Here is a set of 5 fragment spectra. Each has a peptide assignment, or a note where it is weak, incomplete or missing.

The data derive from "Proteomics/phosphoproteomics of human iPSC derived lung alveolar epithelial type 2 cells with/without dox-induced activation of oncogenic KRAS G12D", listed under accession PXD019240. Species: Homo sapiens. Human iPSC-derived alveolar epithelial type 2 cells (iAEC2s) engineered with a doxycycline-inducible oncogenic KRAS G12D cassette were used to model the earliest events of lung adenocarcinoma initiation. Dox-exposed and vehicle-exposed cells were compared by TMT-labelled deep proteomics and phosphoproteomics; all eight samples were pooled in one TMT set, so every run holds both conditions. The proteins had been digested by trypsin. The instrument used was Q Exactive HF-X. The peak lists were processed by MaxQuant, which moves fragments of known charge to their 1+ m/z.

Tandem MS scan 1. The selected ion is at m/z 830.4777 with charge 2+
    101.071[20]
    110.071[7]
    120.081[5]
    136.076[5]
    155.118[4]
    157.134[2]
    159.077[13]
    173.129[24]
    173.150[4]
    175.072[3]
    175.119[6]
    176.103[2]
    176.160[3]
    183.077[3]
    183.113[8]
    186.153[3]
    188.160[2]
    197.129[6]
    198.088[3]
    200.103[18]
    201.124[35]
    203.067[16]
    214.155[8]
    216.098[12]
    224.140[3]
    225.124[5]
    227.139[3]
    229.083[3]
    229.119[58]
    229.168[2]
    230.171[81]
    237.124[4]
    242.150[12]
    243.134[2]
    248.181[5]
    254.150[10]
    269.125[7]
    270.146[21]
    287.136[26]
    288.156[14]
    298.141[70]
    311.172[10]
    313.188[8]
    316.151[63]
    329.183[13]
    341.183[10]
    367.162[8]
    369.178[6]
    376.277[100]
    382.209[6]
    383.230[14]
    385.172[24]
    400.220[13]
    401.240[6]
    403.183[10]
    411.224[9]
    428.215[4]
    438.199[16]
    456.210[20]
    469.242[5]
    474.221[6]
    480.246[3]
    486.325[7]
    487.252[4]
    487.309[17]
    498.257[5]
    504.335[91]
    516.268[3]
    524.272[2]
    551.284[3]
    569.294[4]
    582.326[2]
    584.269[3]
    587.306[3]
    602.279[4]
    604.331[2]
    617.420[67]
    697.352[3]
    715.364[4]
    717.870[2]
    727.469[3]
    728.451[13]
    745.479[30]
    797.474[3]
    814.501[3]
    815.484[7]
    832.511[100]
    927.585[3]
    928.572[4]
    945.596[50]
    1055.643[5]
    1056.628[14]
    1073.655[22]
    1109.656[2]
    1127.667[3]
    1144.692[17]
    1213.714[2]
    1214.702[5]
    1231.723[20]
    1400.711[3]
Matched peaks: 101.07 -> immonium Q; 159.08 -> internal-SA; 175.07 -> internal-DS-CO; 198.09 -> internal-SQ-H2O; 200.10 -> internal-AQ; 201.12 -> a2+; 203.07 -> internal-DS; 214.16 -> internal-QL-CO; 216.10 -> internal-SQ; 229.12 -> b2+; 230.17 -> tag ion; 242.15 -> internal-QL; 269.13 -> internal-SAQ-H2O; 287.14 -> internal-SAQ; 288.16 -> a3+; 298.14 -> b3-H2O+; 311.17 -> internal-QLS-H2O; 313.19 -> internal-AQL; 316.15 -> b3+; 329.18 -> internal-QLS; 376.28 -> y1+; 400.22 -> internal-LSAQ; 403.18 -> internal-DSLS; 411.22 -> b4-H2O+; 486.33 -> y2-H2O+; 487.31 -> y2-NH3+; 498.26 -> b5-H2O+; 504.34 -> y2+; 516.27 -> b5+; 569.29 -> b6-H2O+; 587.31 -> b6+; 617.42 -> y3+; 697.35 -> b7-H2O+; 715.36 -> b7+; 727.47 -> y4-H2O+; 728.45 -> y4-NH3+; 745.48 -> y4+; 814.50 -> y5-H2O+; 815.48 -> y5-NH3+; 832.51 -> y5+; 927.59 -> y6-H2O+; 928.57 -> y6-NH3+; 945.60 -> y6+; 1055.64 -> y7-H2O+; 1056.63 -> y7-NH3+; 1073.66 -> y7+; 1127.67 -> y8-NH3+; 1144.69 -> y8+; 1213.71 -> y9-H2O+; 1214.70 -> y9-NH3+; 1231.72 -> y9+
Ranking: {"IDSLSAQLSQLQK[+229.1629]": "99%"}
Mods: a TMT 6/10/11-plex tag on K13 | Error: +0.2 ppm | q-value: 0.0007 | Protein's organism: Homo sapiens | Neutral mass: 1658.941 Da | Stretches of unproven order: I1-D2

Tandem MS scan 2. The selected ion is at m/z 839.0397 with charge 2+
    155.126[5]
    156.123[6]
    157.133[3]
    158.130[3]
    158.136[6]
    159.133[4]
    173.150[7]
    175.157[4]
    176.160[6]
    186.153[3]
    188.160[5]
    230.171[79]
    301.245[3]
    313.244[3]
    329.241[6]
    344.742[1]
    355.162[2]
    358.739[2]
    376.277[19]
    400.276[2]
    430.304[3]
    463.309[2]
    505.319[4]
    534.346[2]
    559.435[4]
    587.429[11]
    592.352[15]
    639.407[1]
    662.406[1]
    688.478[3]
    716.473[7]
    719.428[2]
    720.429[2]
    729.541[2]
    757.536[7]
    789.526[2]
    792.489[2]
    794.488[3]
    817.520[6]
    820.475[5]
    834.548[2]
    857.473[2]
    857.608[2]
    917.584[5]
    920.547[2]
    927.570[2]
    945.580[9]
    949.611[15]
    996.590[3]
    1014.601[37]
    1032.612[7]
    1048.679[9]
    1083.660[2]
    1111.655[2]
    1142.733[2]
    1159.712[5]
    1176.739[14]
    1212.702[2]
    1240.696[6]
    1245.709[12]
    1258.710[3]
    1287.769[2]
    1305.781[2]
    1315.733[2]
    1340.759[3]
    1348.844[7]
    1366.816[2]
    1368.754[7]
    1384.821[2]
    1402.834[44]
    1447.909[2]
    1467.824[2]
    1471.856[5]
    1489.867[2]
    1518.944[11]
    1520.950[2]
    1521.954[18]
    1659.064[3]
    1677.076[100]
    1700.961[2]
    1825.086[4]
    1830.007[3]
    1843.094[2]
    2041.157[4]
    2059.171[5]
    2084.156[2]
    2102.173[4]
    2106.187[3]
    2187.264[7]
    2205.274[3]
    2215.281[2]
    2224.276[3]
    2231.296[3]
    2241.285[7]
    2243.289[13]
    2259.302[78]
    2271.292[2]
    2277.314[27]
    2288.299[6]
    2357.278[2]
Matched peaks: 230.17 -> tag ion; 301.25 -> a1+; 329.24 -> b1+; 376.28 -> y1+; 400.28 -> b2+; 463.31 -> y2+; 534.35 -> y3+; 662.41 -> y5+; 719.43 -> y6+; 720.43 -> y6+ 13C; 729.54 -> a3+; 757.54 -> b3+; 820.48 -> y7+; 1142.73 -> b8+
Ranking: {"[+229.1629]-VAK[+229.1629]VTGGAASK[+229.1629] selected as M+1": "90%"}
Mods: a TMT 6/10/11-plex tag on the N-terminus, a TMT 6/10/11-plex tag on K3 and a TMT 6/10/11-plex tag on K11 | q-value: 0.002 | Protein's organism: Homo sapiens | Neutral mass: 1676.065 Da (M+1 peak) | Stretches of unproven order: G7-A8

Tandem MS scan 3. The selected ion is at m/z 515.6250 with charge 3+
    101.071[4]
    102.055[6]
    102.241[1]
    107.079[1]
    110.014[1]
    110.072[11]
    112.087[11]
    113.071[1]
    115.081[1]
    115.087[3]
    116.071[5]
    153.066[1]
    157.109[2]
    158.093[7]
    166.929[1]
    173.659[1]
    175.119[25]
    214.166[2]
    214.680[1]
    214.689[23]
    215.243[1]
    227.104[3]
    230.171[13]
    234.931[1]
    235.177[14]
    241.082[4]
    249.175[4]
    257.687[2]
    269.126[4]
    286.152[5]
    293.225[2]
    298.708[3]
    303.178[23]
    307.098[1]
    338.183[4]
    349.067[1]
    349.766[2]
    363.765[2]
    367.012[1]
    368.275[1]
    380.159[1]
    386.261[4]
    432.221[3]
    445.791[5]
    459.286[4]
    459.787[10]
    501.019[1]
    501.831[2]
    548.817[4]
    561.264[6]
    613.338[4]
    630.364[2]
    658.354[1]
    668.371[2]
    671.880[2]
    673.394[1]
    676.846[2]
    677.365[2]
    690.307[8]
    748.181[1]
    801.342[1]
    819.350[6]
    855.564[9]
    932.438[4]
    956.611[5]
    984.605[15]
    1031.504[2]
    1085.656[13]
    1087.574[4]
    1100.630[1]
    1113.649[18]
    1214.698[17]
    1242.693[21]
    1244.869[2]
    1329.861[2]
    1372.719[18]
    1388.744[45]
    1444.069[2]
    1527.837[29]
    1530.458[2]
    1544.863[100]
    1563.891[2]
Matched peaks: 101.07 -> immonium Q; 102.06 -> immonium E; 112.09 -> immonium R-NH3; 157.11 -> y1-H2O+; 158.09 -> y1-NH3+; 175.12 -> y1+; 230.17 -> tag ion; 249.18 -> b2-NH3++; 257.69 -> b2++; 286.15 -> y2-NH3+; 298.71 -> b3-NH3++; 303.18 -> y2+; 363.77 -> b4++; 432.22 -> y3+; 548.82 -> b7-NH3++; 561.26 -> y4+; 613.34 -> b8-NH3++; 677.37 -> b9-NH3++; 690.31 -> y5+; 801.34 -> y6-H2O+; 819.35 -> y6+; 855.56 -> b5+; 932.44 -> y7+; 956.61 -> a6+; 984.61 -> b6+; 1031.50 -> y8+; 1085.66 -> a7+; 1113.65 -> b7+; 1214.70 -> a8+; 1242.69 -> b8+; 1544.86 -> precursor+
Ranking: {"RK[+229.1629]VLEEEEQR": "99%"}
Mods: a TMT 6/10/11-plex tag on K2 | Error: +0.7 ppm | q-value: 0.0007 | Protein's organism: Homo sapiens | Neutral mass: 1543.853 Da | Stretches of unproven order: R1-K2

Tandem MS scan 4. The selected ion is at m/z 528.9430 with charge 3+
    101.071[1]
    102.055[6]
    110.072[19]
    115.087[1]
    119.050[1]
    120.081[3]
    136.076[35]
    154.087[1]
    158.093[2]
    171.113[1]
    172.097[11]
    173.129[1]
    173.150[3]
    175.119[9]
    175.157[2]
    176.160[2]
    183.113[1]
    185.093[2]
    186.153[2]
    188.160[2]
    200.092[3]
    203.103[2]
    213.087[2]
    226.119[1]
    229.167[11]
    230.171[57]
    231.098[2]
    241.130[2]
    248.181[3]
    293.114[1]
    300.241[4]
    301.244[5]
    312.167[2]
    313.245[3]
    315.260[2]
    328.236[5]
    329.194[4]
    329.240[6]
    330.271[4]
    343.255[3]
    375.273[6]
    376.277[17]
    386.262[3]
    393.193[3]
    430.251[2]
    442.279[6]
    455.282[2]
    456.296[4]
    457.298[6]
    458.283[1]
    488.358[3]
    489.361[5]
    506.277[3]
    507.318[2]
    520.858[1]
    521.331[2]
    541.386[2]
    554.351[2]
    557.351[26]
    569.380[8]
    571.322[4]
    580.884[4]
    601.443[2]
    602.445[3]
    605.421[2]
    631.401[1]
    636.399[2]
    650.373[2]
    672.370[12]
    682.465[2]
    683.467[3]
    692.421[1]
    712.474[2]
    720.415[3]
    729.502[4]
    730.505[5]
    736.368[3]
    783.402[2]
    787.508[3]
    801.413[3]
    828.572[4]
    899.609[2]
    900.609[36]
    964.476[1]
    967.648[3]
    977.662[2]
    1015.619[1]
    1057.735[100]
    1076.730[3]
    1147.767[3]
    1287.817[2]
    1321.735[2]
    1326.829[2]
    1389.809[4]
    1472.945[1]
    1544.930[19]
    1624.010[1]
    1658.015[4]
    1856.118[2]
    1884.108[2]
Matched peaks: 102.06 -> immonium E; 136.08 -> immonium Y; 158.09 -> y1-NH3+; 175.12 -> y1+; 230.17 -> tag ion; 301.24 -> a1+; 329.19 -> y3-CH4SO+; 329.24 -> b1+; 393.19 -> y3+; 442.28 -> y4-CH4SO+; 506.28 -> y4+; 557.35 -> b2+; 571.32 -> y5-CH4SO+; 672.37 -> y6-CH4SO+; 692.42 -> a3+; 720.42 -> b3+; 736.37 -> y6+; 801.41 -> y7-CH4SO+; 964.48 -> y8-CH4SO+
Ranking: {"[+229.1629]-VK[+100.0160]YETELAM[+15.9949]R": "70%"}
Neutral mass: 1583.807 Da

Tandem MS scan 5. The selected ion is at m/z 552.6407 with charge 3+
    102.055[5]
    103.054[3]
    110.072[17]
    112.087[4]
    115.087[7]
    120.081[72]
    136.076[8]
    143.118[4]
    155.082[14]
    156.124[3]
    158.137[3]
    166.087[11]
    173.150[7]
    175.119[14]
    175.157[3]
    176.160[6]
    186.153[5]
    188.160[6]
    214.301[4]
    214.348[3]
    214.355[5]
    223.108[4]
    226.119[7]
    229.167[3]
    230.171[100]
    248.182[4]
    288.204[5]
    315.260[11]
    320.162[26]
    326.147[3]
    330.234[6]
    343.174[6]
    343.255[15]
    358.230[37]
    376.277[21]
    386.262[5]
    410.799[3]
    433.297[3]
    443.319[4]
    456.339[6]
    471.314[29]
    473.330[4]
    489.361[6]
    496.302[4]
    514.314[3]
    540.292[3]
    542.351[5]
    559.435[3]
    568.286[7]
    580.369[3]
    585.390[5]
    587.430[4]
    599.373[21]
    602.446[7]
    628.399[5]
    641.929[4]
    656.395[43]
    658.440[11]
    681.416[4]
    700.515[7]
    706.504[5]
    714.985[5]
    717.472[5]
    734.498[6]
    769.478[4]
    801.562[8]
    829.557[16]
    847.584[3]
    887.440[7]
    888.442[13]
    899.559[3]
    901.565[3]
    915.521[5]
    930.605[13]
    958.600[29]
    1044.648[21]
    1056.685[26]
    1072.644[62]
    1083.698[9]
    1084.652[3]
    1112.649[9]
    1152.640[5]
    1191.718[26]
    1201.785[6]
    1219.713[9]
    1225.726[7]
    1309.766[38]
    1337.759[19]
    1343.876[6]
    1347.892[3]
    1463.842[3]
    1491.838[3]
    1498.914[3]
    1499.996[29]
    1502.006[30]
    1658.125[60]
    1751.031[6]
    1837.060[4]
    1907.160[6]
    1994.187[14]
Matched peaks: 102.06 -> immonium E; 112.09 -> immonium R-NH3; 120.08 -> immonium F; 166.09 -> y1+; 223.11 -> y2+; 230.17 -> tag ion; 320.16 -> y3+; 330.23 -> a1+; 343.17 -> internal-GER; 358.23 -> b1+; 443.32 -> a2+; 471.31 -> b2+; 542.35 -> b3+; 599.37 -> b4+; 628.40 -> a5+; 656.40 -> b5+; 769.48 -> b6+; 887.44 -> y8+
Ranking: {"[+229.1629]-QLAGGIGERPQPGF": "99%"}
Mods: a TMT 6/10/11-plex tag on the N-terminus | Error: +0.5 ppm | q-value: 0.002 | Protein's organism: Homo sapiens | Neutral mass: 1654.900 Da | Stretches of unproven order: G7-Q11